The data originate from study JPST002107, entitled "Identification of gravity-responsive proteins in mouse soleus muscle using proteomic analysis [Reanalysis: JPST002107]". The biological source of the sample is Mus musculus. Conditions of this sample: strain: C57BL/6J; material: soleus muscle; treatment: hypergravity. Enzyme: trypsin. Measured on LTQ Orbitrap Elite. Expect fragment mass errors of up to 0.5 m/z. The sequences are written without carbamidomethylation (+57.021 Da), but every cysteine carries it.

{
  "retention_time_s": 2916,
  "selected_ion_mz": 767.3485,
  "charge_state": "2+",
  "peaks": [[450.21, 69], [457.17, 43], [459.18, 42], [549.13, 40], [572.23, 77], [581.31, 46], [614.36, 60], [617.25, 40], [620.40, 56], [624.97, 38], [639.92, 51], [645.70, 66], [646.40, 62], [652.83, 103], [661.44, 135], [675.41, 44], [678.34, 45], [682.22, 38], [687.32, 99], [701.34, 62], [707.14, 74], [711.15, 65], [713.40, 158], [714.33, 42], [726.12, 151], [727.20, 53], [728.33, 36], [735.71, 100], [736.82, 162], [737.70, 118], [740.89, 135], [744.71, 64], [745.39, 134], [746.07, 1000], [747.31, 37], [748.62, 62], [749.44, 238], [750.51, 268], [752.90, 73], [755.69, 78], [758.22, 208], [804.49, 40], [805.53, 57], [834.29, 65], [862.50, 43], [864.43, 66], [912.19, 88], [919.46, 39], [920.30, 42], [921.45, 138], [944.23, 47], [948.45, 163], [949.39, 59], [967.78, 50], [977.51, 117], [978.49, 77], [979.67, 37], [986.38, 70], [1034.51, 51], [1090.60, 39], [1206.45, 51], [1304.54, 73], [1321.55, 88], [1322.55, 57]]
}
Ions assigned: 457.17 y3+ +YM[Oxidation]K, 572.23 y4+ +D, 687.32 y5+ +D, 834.29 y6+ +F, 948.45 y7+ +N, 1206.45 y9+ +SK[Carbamyl], 1321.55 y10+ +D, 661.44 y10++, 1304.54 y10-NH3+, 758.22 precursor-H2O++, 949.39 y7+ isotope, 1322.55 y10+ isotope
Assignment: LVDSK[Carbamyl]NFDDYM[Oxidation]K [very likely, 85%]
Modified residues: carbamylation on K5 and oxidation on M11; Calculated mass: 1532.6817 Da; Share of listed intensity explained: 19%; Bonds covered: 7 of 11; Protein match: Fatty acid-binding protein, heart (Fabp3, P11404); Precursor neutral mass: 1532.682 Da; Stretches of unproven order: L1-V2, S4-K5, Y10-K12